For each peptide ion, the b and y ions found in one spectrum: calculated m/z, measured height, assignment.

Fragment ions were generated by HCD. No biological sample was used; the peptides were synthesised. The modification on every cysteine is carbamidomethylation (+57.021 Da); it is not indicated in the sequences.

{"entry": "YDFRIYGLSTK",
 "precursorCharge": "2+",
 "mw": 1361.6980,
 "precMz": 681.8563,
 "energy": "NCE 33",
 "peaks": [[542.811,100,"y9^2"],[248.160,25,"y2"],[147.113,24,"y1"],[335.193,20,"y3"],[1028.520,20,"b8"],[915.436,16,"b7"],[1115.552,16,"b9"],[505.298,8,"y5"],[858.414,7,"b6"],[1216.600,7,"b10"],[582.267,6,"b4"],[668.361,6,"y6"],[695.351,5,"b5"],[279.098,4,"b2"],[781.445,4,"y7"],[1199.642,3,"y10"],[448.277,2,"y4"],[600.325,2,"y10^2"],[937.547,2,"y8"],[1084.615,2,"y9"]]}

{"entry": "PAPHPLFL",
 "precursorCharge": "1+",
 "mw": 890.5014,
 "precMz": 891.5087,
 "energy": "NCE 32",
 "peaks": [[403.209,100,"b4"],[489.307,79,"y4"],[723.419,52,"y6"],[279.170,23,"y2"],[613.346,19,"b6"],[760.414,19,"b7"],[169.097,11,"b2"],[500.262,11,"b5"],[626.366,11,"y5"],[266.150,9,"b3"],[794.456,9,"y7"],[392.254,3,"y3"]]}

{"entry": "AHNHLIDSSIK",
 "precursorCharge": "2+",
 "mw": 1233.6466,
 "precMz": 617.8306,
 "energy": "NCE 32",
 "peaks": [[209.103,100,"b2"],[147.113,74,"y1"],[1026.558,68,"y9"],[912.515,47,"y8"],[434.261,42,"y4"],[323.146,39,"b3"],[775.456,34,"y7"],[662.372,30,"y6"],[573.289,29,"b5"],[582.312,28,"y10^2"],[260.197,22,"y2"],[513.783,20,"y9^2"],[686.373,20,"b6"],[460.205,12,"b4"],[444.720,10,"b8^2"],[549.288,10,"y5"],[801.400,10,"b7"],[488.236,8,"b9^2"],[975.464,8,"b9"]]}

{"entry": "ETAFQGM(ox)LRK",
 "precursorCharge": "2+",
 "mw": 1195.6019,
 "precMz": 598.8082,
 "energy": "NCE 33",
 "peaks": [[620.355,100,"y5"],[748.413,74,"y6"],[895.482,39,"y7"],[448.245,31,"y7^2"],[302.135,28,"b3"],[966.519,28,"y8"],[483.763,24,"y8^2"],[231.098,22,"b2"],[303.214,12,"y2"],[416.298,12,"y3"],[534.287,12,"y9^2"],[374.710,9,"y6^2"],[563.333,9,"y4"],[147.113,8,"y1"],[449.203,5,"b4"],[1050.504,2,"b9"],[1067.567,2,"y9"],[577.262,1,"b5"]]}

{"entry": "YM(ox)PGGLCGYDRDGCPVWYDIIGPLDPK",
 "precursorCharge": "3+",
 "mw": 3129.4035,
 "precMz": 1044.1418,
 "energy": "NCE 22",
 "peaks": [[1410.660,100,"y25^2"],[311.106,39,"b2"],[244.166,35,"y2"],[626.351,12,"y6"],[1444.130,12,"b25^2"],[1130.609,10,"y10"],[1316.688,10,"y11"],[907.868,8,"b16^2"],[1248.570,8,"y21^2"],[739.435,6,"y7"],[756.909,6,"y13^2"],[809.808,6,"b14^2"],[852.519,6,"y8"],[967.546,6,"y9"],[1000.908,6,"b17^2"],[1196.495,6,"b20^2"],[1253.037,6,"b21^2"],[569.329,4,"y5"],[635.286,4,"b6"],[1139.953,4,"b19^2"],[1168.554,4,"y20^2"],[1281.548,4,"b22^2"],[1333.623,4,"y23^2"],[1512.810,4,"y13"],[1618.608,4,"b14"],[465.180,2,"b4"],[1058.512,2,"y18^2"],[1082.440,2,"b18^2"],[1305.112,2,"y22^2"]]}

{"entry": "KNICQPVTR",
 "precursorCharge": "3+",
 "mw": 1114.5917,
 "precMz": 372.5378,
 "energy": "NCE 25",
 "peaks": [[472.288,100,"y4"],[276.167,33,"y2"],[236.648,25,"y4^2"],[356.229,21,"b3"],[375.235,21,"y3"],[516.260,19,"b4"],[644.318,11,"b5"],[175.119,8,"y1"],[258.634,5,"b4^2"],[243.145,4,"b2"],[600.346,2,"y5"]]}

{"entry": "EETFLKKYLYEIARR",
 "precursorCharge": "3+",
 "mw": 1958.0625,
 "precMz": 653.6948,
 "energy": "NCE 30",
 "peaks": [[850.996,100,"y13^2"],[726.938,89,"y11^2"],[670.396,83,"y10^2"],[800.472,60,"y12^2"],[606.348,40,"y9^2"],[259.092,21,"b2"],[175.119,15,"y1"],[360.140,12,"b3"],[915.517,9,"y14^2"],[542.301,8,"y8^2"],[515.341,7,"y4"]]}

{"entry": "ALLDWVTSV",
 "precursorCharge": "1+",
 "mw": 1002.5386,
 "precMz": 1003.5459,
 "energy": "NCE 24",
 "peaks": [[698.387,100,"b6"],[599.319,48,"b5"],[799.435,42,"b7"],[886.467,27,"b8"],[413.239,13,"b4"],[591.314,10,"y5"],[706.341,4,"y6"],[819.425,4,"y7"],[306.166,3,"y3"],[405.234,2,"y4"],[185.128,1,"b2"],[298.213,1,"b3"]]}

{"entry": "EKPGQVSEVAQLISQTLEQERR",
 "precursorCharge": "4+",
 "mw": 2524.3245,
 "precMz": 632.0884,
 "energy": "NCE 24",
 "peaks": [[630.339,100,"y10^2"],[686.881,73,"y11^2"],[750.910,71,"y12^2"],[786.429,58,"y13^2"],[573.797,46,"y9^2"],[756.736,16,"y20^3"],[835.963,15,"y14^2"],[577.296,12,"b11^2"],[855.421,12,"b8"],[633.838,9,"b12^2"],[900.484,9,"y15^2"],[944.000,9,"y16^2"],[477.748,7,"b9^2"],[513.267,7,"b10^2"],[530.281,7,"y8^2"],[954.489,7,"b9"],[428.214,6,"b8^2"],[500.942,5,"y12^3"],[524.622,5,"y13^3"],[1025.526,5,"b10"],[639.346,4,"b6"],[258.145,3,"b2"],[420.562,3,"y10^3"],[466.251,3,"y7^2"],[540.278,3,"b5"],[557.644,3,"y14^3"],[1153.585,3,"b11"],[331.220,2,"y2"],[458.256,2,"y11^3"],[629.669,2,"y16^3"],[726.378,2,"b7"],[993.534,2,"y17^2"],[311.170,1,"y7^3"],[320.177,1,"b6^2"],[363.693,1,"b7^2"],[690.380,1,"b13^2"]]}